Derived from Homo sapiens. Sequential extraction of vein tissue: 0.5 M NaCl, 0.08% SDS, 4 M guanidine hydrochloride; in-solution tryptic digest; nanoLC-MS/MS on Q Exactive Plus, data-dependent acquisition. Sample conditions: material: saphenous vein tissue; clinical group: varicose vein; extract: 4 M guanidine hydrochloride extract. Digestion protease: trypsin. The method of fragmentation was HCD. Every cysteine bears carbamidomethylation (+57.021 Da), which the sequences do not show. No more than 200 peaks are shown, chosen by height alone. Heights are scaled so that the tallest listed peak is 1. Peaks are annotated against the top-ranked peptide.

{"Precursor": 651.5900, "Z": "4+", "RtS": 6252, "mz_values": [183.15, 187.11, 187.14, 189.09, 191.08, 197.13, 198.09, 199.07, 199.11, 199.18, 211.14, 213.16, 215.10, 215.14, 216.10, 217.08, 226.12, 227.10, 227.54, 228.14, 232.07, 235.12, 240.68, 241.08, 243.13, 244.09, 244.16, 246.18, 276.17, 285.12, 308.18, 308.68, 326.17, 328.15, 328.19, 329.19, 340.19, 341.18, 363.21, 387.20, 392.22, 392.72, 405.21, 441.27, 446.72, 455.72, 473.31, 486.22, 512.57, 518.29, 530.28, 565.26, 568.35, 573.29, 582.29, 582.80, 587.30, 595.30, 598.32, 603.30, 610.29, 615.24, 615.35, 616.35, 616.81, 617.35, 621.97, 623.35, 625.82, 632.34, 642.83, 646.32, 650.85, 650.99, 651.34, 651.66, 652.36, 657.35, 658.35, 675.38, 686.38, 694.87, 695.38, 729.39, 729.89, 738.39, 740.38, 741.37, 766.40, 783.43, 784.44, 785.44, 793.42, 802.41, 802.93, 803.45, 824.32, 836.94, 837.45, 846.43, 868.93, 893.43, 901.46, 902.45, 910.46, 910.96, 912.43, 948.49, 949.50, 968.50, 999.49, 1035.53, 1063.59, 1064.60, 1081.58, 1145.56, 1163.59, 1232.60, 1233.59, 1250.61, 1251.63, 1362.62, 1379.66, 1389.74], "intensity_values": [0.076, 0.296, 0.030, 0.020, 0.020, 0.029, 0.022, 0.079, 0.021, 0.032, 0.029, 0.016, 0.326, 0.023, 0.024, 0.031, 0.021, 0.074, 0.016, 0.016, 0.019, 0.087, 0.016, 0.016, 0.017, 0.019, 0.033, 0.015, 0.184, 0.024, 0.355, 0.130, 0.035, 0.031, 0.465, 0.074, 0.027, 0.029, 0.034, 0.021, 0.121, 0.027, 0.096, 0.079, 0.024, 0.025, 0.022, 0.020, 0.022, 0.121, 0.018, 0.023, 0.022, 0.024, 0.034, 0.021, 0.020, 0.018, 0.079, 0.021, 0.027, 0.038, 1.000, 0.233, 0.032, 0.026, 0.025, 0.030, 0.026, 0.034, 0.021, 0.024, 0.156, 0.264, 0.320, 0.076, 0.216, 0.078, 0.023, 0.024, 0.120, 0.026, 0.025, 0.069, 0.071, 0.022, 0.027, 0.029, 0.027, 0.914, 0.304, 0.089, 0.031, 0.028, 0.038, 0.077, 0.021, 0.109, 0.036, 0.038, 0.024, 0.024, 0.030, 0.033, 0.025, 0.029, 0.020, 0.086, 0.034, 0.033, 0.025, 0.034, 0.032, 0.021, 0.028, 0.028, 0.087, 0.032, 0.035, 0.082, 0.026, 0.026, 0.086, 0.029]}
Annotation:
* 276.17 = y2 +TR
* 405.21 = y3 +E
* 518.29 = y4 +L
* 615.35 = y5 +P
* 308.18 = y5^2+
* 686.38 = y6 +A
* 783.43 = y7 +P
* 392.22 = y7^2+
* 215.10 = b2 +DV
* 328.19 = b3 +L
* 441.27 = b4 +L
* 675.38 = b6 +PH
* 1063.59 = b9 +KPY
* 694.87 = b12^2+ +PEV
* 738.39 = b13^2+ +S
* 846.43 = b15^2+ +Q(deam)S
* 387.20 = y3-18
* 598.32 = y5-17
* 729.39 = b13-18^2+
* 729.89 = b13-17^2+
* 187.11 = a2
* 183.15 = LP-28 internal
* 189.09 = SQ(deam)-28 internal
* 199.07 = SQ(deam)-18 internal
* 199.11 = PE-28 internal
* 211.14 = LP internal
* 213.16 = VL internal
* 215.14 = LE-28 internal
* 217.08 = SQ(deam) internal
* 227.10 = PE internal
* 235.12 = PH internal
* 243.13 = LE internal
* 326.17 = PEV internal
* 340.19 = PLE internal
* 363.21 = PHK internal
* 308.68 = y5^2+ isotope
* 329.19 = b3 isotope
* 392.72 = y7^2+ isotope
* 616.35 = y5 isotope
* 617.35 = y5 2nd isotope
* 695.38 = b12^2+ isotope
* 784.44 = y7 isotope
* 785.44 = y7 2nd isotope
* 1064.60 = b9 isotope
Suggested sequence: DVLLPHKPYPEVSQ(deam)SEPAPLETR (strong, 85%) or DVLLPHKPYPEVSQSEPAPLETR as its M+1 isotope (very weak, 10%)
Modified residues: deamidation on Q14 | Chemical formula: C117H183N29O38 | Mass error: +1.2 ppm | Bonds covered: 14 of 22 | Source protein: Target of Nesh-SH3 (ABI3BP, Q7Z7G0) | Protein's organism: Homo sapiens | Observed mass: 2602.331 Da